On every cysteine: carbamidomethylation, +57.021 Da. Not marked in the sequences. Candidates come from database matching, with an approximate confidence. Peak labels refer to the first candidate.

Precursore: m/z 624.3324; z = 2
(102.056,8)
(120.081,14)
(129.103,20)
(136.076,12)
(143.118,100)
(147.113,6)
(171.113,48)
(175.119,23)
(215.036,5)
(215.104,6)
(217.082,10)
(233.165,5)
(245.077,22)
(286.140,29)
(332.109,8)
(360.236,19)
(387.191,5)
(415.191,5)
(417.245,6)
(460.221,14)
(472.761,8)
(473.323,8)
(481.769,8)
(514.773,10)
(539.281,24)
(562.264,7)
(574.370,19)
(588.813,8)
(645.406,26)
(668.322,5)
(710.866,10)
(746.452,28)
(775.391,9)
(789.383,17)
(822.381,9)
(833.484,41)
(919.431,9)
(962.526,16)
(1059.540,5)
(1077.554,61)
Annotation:
m/z 102.056: Imm-E
m/z 143.118: a(2)
m/z 171.113: b(2)
m/z 175.119: y(1)
m/z 215.104: internal-VD
m/z 217.082: internal-ES
m/z 245.077: internal-DE
m/z 286.140: b(3)
m/z 332.109: internal-DES
m/z 360.236: y(3)
m/z 417.245: y(8)++
m/z 472.761: y(9)-H2O++
m/z 473.323: y(4)
m/z 481.769: y(9)++
m/z 539.281: y(10)++
m/z 574.370: y(5)
m/z 588.813: y(11)++
m/z 645.406: y(6)
m/z 746.452: y(7)
m/z 833.484: y(8)
m/z 962.526: y(9)
m/z 1059.540: y(10)-H2O
m/z 1077.554: y(10)
Peptide: AVDESTATIGKR - almost certain, 99%
PTMs: none; Elemental formula: C51H90N16O20; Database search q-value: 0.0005; Source protein: Fructose-bisphosphate aldolase (FBA1, D7FNZ9); Location: 66-77; Taxon: Ectocarpus siliculosus; Observed mass: 1246.650 Da

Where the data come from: Source species: Ectocarpus siliculosus. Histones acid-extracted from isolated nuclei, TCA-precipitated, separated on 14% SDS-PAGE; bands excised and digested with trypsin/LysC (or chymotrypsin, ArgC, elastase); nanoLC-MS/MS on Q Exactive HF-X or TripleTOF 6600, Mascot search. The sample: strain: Ec32; material: histones from isolated nuclei; extract: acid-extracted histones, SDS-PAGE gel band, protease digest. For digestion, trypsin was used. The mass spectrometer used was Q Exactive HF-X, with HCD as the fragmentation method.